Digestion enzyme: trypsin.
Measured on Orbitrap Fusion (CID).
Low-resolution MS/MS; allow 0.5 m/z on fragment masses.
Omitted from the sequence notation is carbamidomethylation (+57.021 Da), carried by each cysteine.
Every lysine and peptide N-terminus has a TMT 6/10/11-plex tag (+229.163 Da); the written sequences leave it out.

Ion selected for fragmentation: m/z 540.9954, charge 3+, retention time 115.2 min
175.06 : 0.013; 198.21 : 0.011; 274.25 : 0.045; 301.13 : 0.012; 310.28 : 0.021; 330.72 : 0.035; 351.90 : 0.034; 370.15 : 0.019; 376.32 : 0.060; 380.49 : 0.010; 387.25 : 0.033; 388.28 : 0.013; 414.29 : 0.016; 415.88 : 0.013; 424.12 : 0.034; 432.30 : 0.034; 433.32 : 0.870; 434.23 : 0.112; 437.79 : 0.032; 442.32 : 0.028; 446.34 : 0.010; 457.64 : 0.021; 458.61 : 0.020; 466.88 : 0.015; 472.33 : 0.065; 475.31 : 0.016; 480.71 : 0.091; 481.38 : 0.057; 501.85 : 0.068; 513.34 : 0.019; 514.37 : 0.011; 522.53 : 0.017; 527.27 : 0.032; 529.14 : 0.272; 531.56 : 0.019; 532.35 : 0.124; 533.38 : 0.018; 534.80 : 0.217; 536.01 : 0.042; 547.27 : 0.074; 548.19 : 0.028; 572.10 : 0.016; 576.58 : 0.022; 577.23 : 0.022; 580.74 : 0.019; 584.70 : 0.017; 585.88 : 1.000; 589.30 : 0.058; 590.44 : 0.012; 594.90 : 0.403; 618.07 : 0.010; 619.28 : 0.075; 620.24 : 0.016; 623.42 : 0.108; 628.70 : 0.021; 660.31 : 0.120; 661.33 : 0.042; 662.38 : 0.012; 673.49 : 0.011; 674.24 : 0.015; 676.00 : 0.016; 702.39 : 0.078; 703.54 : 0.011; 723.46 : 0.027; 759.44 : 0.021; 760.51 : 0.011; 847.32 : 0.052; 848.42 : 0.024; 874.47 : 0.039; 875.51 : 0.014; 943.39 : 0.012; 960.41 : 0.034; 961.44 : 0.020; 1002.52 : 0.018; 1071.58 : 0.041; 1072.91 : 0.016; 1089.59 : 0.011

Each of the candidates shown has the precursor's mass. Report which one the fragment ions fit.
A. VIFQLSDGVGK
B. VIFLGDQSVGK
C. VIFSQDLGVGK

Choice B, VIFLGDQSVGK.

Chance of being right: 0.99
Fragment annotation: y4++ 310.28, y1 376.32, y2 433.32, y2 isotope 434.23, b6++ 437.79, b2 442.32, b7++ 501.85, y3 532.35, y3 isotope 533.38, parent-H2O+++ 534.80, b9-H2O++ 585.88, b3 589.30, b3 isotope 590.44, b9++ 594.90, y4 619.28, y4 isotope 620.24, b10++ 623.42, b4 702.39, b4 isotope 703.54, b5 759.44, b5 isotope 760.51, b6 874.47, b6 isotope 875.51, b8-H2O 1071.58, b8 1089.59